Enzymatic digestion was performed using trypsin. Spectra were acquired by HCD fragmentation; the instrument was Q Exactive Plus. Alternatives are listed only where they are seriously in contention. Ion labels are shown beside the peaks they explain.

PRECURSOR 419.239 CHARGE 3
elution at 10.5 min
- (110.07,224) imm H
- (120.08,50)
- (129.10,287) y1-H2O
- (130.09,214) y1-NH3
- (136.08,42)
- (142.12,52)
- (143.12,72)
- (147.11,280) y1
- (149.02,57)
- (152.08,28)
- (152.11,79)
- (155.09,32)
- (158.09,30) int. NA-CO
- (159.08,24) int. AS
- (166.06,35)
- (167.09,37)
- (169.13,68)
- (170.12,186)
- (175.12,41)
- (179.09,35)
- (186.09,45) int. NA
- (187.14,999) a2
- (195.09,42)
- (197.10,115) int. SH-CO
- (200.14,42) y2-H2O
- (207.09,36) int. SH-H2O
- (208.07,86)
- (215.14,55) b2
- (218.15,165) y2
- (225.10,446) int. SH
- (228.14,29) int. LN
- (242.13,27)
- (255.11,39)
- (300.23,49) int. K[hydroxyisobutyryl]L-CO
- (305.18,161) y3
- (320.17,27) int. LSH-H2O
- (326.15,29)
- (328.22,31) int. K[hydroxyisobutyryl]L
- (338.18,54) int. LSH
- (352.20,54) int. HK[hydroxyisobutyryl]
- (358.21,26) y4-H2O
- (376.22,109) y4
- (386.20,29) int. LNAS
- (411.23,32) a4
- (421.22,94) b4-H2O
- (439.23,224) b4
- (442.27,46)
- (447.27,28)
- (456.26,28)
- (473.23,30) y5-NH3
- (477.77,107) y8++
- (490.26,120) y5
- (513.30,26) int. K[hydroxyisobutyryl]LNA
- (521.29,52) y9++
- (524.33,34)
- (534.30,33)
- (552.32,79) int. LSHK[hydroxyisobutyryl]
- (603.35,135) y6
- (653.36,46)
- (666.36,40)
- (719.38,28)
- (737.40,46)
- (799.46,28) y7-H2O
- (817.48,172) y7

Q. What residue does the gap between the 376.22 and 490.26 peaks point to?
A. Taking the difference yields 114.04, in agreement with asparagine (N), residue mass 114.04.

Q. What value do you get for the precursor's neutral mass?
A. Taking the proton mass 1.00728 off the m/z and then multiplying by 3 gives 1254.695 Da.

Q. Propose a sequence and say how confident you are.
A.
* TLSHK[hydroxyisobutyryl]LNASAK, 0.90

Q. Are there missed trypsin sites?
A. No missed sites.

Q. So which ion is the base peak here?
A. The peak at m/z 187.14 is a2: the first 2 residues (TL), charge 1+, minus CO.

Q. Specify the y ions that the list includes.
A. y1, y2, y3, y4, y5, y6, y7, y8 and y9.

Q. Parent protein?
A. Connector enhancer of kinase suppressor of ras 2 (Cnksr2, Q80YA9), residues 87 to 97.